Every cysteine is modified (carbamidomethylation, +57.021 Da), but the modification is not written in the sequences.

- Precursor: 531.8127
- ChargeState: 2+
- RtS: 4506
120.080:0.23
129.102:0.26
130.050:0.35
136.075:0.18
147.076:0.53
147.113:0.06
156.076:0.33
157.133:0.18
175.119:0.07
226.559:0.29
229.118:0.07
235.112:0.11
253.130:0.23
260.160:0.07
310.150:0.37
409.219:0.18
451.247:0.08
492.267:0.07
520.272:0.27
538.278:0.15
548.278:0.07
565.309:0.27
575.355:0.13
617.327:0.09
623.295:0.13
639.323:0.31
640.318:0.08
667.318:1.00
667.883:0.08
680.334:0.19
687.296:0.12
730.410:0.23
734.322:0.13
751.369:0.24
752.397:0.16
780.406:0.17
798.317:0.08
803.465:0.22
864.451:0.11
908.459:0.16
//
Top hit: KGIYIIDLQ
Estimated confidence: 70%
Other contenders: something unlisted [30%]
Neutral mass: 1061.611 Da
Annotation:
147.076 y1
130.050 y1-17
803.465 b7
136.075 Imm-Y
575.355 b5
260.160 y2

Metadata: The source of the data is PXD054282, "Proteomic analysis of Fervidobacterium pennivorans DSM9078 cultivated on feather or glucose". Sample species: Fervidobacterium pennivorans DSM 9078. Recorded for this sample: strain: DSM 9078; genome: CP003260. Protease used: trypsin. The instrument used was Orbitrap Exploris 480.